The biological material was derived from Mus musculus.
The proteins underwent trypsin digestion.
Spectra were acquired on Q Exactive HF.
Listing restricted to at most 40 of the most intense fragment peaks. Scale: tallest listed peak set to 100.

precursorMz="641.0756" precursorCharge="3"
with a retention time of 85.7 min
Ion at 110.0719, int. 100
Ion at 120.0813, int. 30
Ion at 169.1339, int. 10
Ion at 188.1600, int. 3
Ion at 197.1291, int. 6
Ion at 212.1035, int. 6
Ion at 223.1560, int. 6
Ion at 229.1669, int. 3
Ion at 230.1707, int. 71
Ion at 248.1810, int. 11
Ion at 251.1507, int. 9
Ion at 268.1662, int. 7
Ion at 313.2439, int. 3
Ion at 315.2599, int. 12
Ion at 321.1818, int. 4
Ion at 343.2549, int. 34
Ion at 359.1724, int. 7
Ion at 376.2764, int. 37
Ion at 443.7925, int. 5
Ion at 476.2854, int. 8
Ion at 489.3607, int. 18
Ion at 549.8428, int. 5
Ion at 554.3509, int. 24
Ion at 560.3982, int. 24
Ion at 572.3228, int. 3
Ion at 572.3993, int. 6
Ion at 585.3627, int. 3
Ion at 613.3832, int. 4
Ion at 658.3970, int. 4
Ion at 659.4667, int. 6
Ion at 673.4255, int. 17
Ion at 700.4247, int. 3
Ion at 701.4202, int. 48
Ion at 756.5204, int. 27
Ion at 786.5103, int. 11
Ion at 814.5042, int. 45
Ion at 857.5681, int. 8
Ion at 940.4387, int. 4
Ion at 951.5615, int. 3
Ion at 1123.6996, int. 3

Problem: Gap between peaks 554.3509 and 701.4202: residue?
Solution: Gap of 147.0693 observed, consistent with residue mass 147.0684 for phenylalanine (F).

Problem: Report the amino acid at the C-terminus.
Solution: Lysine (K).

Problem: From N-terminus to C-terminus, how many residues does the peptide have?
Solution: It contains 13 residues.

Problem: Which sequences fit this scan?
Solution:
1. [TMT6plex]-IPNFLHLTPVAIK[TMT6plex] (near certain)

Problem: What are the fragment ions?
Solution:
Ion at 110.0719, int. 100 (Imm-H)
Ion at 120.0813, int. 30 (Imm-F)
Ion at 169.1339, int. 10 (int(PV-CO))
Ion at 188.1600, int. 3 (?)
Ion at 197.1291, int. 6 (int(PV))
Ion at 212.1035, int. 6 (int(PN))
Ion at 223.1560, int. 6 (int(LH-CO))
Ion at 229.1669, int. 3 (?)
Ion at 230.1707, int. 71 (tag ion)
Ion at 248.1810, int. 11 (?)
Ion at 251.1507, int. 9 (int(LH))
Ion at 268.1662, int. 7 (int(PVA))
Ion at 313.2439, int. 3 (?)
Ion at 315.2599, int. 12 (a1)
Ion at 321.1818, int. 4 (?)
Ion at 343.2549, int. 34 (b1)
Ion at 359.1724, int. 7 (int(PNF))
Ion at 376.2764, int. 37 (y1)
Ion at 443.7925, int. 5 (?)
Ion at 476.2854, int. 8 (b6++)
Ion at 489.3607, int. 18 (y2)
Ion at 549.8428, int. 5 (?)
Ion at 554.3509, int. 24 (b3)
Ion at 560.3982, int. 24 (y3)
Ion at 572.3228, int. 3 (?)
Ion at 572.3993, int. 6 (?)
Ion at 585.3627, int. 3 (?)
Ion at 613.3832, int. 4 (?)
Ion at 658.3970, int. 4 (?)
Ion at 659.4667, int. 6 (y4)
Ion at 673.4255, int. 17 (a4)
Ion at 700.4247, int. 3 (?)
Ion at 701.4202, int. 48 (b4)
Ion at 756.5204, int. 27 (y5)
Ion at 786.5103, int. 11 (a5)
Ion at 814.5042, int. 45 (b5)
Ion at 857.5681, int. 8 (y6)
Ion at 940.4387, int. 4 (?)
Ion at 951.5615, int. 3 (b6)
Ion at 1123.6996, int. 3 (?)

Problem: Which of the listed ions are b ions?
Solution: b1, b3, b4, b5 and b6.